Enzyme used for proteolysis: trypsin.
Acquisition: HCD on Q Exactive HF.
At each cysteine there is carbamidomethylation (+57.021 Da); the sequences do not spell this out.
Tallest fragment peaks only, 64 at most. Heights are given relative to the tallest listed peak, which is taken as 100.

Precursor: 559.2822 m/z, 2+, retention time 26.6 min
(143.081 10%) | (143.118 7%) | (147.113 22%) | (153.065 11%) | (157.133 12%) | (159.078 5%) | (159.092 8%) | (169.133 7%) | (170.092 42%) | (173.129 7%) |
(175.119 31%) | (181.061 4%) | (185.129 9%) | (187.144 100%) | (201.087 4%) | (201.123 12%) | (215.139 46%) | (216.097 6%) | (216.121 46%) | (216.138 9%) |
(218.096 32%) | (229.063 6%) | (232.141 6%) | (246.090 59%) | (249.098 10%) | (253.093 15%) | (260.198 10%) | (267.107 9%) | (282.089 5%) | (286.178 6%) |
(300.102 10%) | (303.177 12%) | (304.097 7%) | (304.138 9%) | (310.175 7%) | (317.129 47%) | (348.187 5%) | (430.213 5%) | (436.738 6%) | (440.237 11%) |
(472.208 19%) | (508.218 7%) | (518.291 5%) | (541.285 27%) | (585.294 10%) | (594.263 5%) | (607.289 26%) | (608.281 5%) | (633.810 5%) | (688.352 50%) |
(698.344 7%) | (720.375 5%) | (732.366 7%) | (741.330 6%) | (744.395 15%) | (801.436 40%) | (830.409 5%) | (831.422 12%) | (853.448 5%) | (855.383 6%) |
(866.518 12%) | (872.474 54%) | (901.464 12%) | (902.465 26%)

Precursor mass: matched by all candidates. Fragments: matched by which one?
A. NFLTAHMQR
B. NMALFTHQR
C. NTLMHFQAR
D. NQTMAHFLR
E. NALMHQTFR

Option B. Matches (b and y ions) = 2 for A, 11 for B, 3 for C, 1 for D and 3 for E.

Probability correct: 0.99
Fragment annotation: y1 = 175.119, y2 = 303.177, y3 = 440.237, y4 = 541.285, y5 = 688.352, y6 = 801.436, y7 = 872.474, y7++ = 436.738, b2 = 246.090, b3 = 317.129, b4 = 430.213, b2-NH3 = 229.063, b3-NH3 = 300.102, a2 = 218.096
Another precursor seems to contribute: FNAHGDVNTIVCNSK (3+), giving y1 = 147.113, y3 = 348.187, y4 = 508.218, y5 = 607.289, y6 = 720.375, b7 = 741.330